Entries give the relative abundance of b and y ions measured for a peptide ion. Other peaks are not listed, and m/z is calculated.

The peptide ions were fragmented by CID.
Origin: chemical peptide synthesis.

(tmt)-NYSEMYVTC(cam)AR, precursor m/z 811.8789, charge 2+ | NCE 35
246.156|2 (y2)
303.655|1 (y5++)
344.213|35 (b1)
406.187|4 (y3)
507.234|39 (y4)
515.228|1 (y8++)
594.308|19 (b3)
606.303|13 (y5)
640.276|1 (y10++)
723.351|74 (b4)
769.366|26 (y6)
854.392|44 (b5)
900.407|64 (y7)
1017.455|67 (b6)
1029.449|22 (y8)
1116.481|100 (y9)
1217.571|23 (b8)
1279.545|36 (y10)
1377.602|5 (b9)
1448.639|8 (b10)

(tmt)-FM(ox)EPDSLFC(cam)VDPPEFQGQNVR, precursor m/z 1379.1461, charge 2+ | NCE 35
653.317|2 (b3)
848.437|4 (y7)
865.396|6 (b5)
977.480|2 (y8)
1065.512|2 (b7)
1074.533|1 (y9)
1171.585|100 (y10)
1212.581|2 (b8)
1286.612|2 (y11)
1471.680|2 (b10)
1545.711|1 (y13)
1586.707|57 (b11)
1892.896|4 (y16)

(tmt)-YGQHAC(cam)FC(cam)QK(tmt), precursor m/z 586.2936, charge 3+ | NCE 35
332.686|7 (y3++)
358.190|78 (b4++)
376.276|58 (y1)
393.708|90 (b5++)
406.220|9 (y4++)
450.255|8 (b2)
473.724|100 (b6++)
486.236|29 (y5++)
504.334|67 (y2)
521.754|52 (y6++)
547.258|35 (b7++)
578.314|99 (b3)
590.284|1 (y7++)
627.273|26 (b8++)
654.313|2 (y8++)
664.365|88 (y3)
682.824|8 (y9++)
691.303|20 (b9++)
715.372|60 (b4)
786.410|26 (b5)
811.433|74 (y4)
946.440|3 (b6)
971.464|58 (y5)
1042.501|16 (y6)
1093.509|4 (b7)

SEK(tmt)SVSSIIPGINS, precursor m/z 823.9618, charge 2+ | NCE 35
487.251|67 (y5)
574.340|1 (b3)
580.840|2 (b9++)
600.335|11 (y6)
629.366|8 (b10++)
657.877|3 (b11++)
713.419|1 (y7)
714.419|23 (b12++)
715.924|6 (y12++)
760.440|4 (b5)
771.440|9 (b13++)
780.446|3 (y13++)
847.472|1 (b6)
934.504|1 (b7)
1047.588|12 (b8)
1160.672|100 (b9)

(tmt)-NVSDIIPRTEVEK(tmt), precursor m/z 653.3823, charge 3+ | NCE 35
344.213|12 (b1)
376.276|22 (y1)
443.282|8 (b2)
495.793|2 (y6++)
505.318|17 (y2)
530.314|8 (b3)
544.319|63 (y7++)
562.835|15 (b8++)
600.861|52 (y8++)
604.387|25 (y3)
613.359|5 (b9++)
645.341|100 (b4)
657.403|26 (y9++)
677.880|17 (b10++)
714.917|3 (y10++)
727.414|20 (b11++)
733.429|8 (y4)
758.425|37 (b5)
791.936|21 (b12++)
807.967|17 (y12++)
834.477|17 (y5)
871.509|25 (b6)
1087.631|3 (y7)

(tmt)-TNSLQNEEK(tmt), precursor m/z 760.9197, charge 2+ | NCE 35
331.218|25 (b1)
376.276|90 (y1)
445.261|30 (b2)
505.318|100 (y2)
532.293|69 (b3)
595.814|2 (y8++)
634.361|41 (y3)
645.377|73 (b4)
748.404|72 (y4)
773.435|61 (b5)
876.462|54 (y5)
887.478|38 (b6)
989.547|52 (y6)
1016.521|89 (b7)
1076.578|49 (y7)
1145.564|96 (b8)
1190.621|52 (y8)

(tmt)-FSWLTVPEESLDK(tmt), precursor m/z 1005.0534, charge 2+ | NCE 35
376.276|17 (y1)
377.239|4 (b1)
464.271|6 (b2)
491.303|3 (y2)
604.387|3 (y3)
650.350|13 (b3)
691.419|8 (y4)
763.434|21 (b4)
820.461|14 (y5)
864.482|33 (b5)
949.504|2 (y6)
963.550|34 (b6)
1046.557|100 (y7)
1145.625|14 (y8)
1189.646|3 (b8)
1246.673|23 (y9)
1318.688|3 (b9)
1359.757|11 (y10)
1405.720|1 (b10)
1545.836|4 (y11)
1632.868|6 (y12)
1633.831|12 (b12)

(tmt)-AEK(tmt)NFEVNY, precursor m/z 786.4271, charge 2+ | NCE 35
301.207|1 (b1)
430.250|4 (b2)
451.279|4 (b4++)
524.813|9 (b5++)
589.335|80 (b6++)
638.869|49 (b7++)
695.890|100 (b8++)
901.551|2 (b4)
1048.619|2 (b5)
1142.604|4 (y7)
1177.662|5 (b6)
1271.647|2 (y8)
1276.730|4 (b7)

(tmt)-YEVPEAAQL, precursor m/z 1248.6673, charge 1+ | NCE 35
393.234|7 (b1)
522.276|63 (b2)
621.345|100 (b3)
628.330|20 (y6)
718.397|4 (b4)
727.398|6 (y7)
847.440|39 (b5)
856.441|2 (y8)
918.477|48 (b6)
989.514|60 (b7)
1117.573|66 (b8)

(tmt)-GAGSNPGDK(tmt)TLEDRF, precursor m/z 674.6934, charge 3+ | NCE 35
287.192|3 (b1)
322.187|28 (y2)
358.229|3 (b2)
415.250|3 (b3)
437.214|19 (y3)
502.282|4 (b4)
566.257|3 (y4)
569.327|78 (y7++)
616.325|29 (b5)
621.846|10 (b9++)
655.351|3 (y9++)
703.878|10 (y10++)
728.912|17 (b11++)
760.899|1 (y11++)
770.399|3 (b7)
780.389|4 (y6)
793.433|62 (b12++)
804.415|3 (y12++)
832.926|7 (y13++)
850.946|100 (b13++)
868.444|6 (y14++)
885.426|49 (b8)
1137.646|3 (y7)

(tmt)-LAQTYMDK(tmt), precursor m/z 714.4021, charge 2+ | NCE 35
343.254|28 (b1)
376.276|100 (y1)
414.291|26 (b2)
443.731|2 (y5++)
491.303|13 (y2)
542.350|25 (b3)
543.279|10 (y7++)
622.343|16 (y3)
643.398|19 (b4)
785.406|18 (y4)
806.461|10 (b5)
886.454|25 (y5)
937.501|11 (b6)
1014.513|16 (y6)
1052.528|88 (b7)
1085.550|40 (y7)